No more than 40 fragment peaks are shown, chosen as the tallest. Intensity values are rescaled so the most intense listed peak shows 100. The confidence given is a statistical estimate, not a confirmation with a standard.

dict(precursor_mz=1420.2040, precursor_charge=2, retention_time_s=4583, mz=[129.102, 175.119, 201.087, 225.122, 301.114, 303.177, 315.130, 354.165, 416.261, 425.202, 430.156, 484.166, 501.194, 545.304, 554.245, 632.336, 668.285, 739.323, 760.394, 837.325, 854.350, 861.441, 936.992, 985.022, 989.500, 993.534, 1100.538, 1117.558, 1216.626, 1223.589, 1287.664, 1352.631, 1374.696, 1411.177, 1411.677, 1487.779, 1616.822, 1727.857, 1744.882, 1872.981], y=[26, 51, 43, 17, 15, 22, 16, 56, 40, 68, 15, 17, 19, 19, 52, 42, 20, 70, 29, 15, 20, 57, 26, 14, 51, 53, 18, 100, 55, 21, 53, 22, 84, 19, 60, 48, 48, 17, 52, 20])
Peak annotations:
| m/z | ion |
|---|---|
| 175.119 | y1 +R |
| 303.177 | y2 +Q |
| 416.261 | y3 +L |
| 545.304 | y4 +E |
| 632.336 | y5 +S |
| 760.394 | y6 +Q |
| 861.441 | y7 +T |
| 989.500 | y8 +Q |
| 1117.558 | y9 +Q |
| 1216.626 | y10 +V |
| 1287.664 | y11 +A |
| 1374.696 | y12 +S |
| 1487.779 | y13 +L |
| 1616.822 | y14 +E |
| 1744.882 | y15 +Q |
| 1872.981 | y16 +K |
| 936.992 | y16^2+ |
| 993.534 | y17^2+ +L |
| 225.122 | b2 +[-17.0265]-QL |
| 354.165 | b3 +E |
| 425.202 | b4 +A |
| 554.245 | b5 +E |
| 668.285 | b6 +N |
| 739.323 | b7 +A |
| 854.350 | b8 +D |
| 1223.589 | b11 +LKQ |
| 1352.631 | b12 +E |
| 1100.538 | y9-NH3 |
| 1727.857 | y15-NH3 |
| 985.022 | y17-NH3^2+ |
| 837.325 | b8-NH3 |
| 201.087 | int. EA |
| 301.114 | int. NAD |
| 315.130 | int. AEN |
| 430.156 | int. ENAD |
Peptide: [-17.0265]-QLEAENADLKQELSAVQQTQSELQR, probability 99%
Calculated mass: 2838.3995 Da
Source protein: Aluminum tubes, isoform G (alt, Q960Y8)
Taxon: Drosophila melanogaster
Order not fixed by the main ion series: Q1-L2

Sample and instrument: Sample origin: Drosophila melanogaster. The enzyme used for digestion was trypsin. MS2 spectra: HCD, acquired on Q Exactive.